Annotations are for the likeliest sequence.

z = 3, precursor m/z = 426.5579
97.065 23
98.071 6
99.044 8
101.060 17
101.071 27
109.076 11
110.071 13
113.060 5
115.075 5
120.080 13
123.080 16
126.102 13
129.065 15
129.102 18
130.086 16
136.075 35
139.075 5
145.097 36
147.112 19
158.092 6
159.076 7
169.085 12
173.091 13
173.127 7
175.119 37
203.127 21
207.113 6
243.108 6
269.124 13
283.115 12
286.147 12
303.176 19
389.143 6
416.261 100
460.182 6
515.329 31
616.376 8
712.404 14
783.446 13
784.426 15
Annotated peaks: [(175.119, "y1"), (303.176, "y2"), (416.261, "y3"), (515.329, "y4"), (616.376, "y5"), (129.065, "b2"), (243.108, "b3"), (158.092, "y1-NH3"), (286.147, "y2-NH3"), (712.404, "y6-H2O"), (783.446, "y7-H2O"), (784.426, "y7-NH3"), (389.143, "b4-NH3"), (460.182, "b5-NH3"), (101.071, "a2"), (136.075, "Y immonium")]
Best match: AGNYAANTVIQR
Match confidence: high
Calculated monoisotopic mass: 1276.6524 Da | Explained intensity: 53% | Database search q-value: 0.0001 | Protein match: Adenosine kinase (CHLRE_03g204601v5, A0A2K3DZ72) | Protein positions: 237-248 | Protein's organism: Chlamydomonas reinhardtii | Precursor neutral mass: 1276.652 Da | Residues the ladder does not order: A1-G2, Y4-N7

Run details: The specimen is from Chlamydomonas reinhardtii. Proteins were digested with trypsin. Instrument of acquisition: Orbitrap Fusion.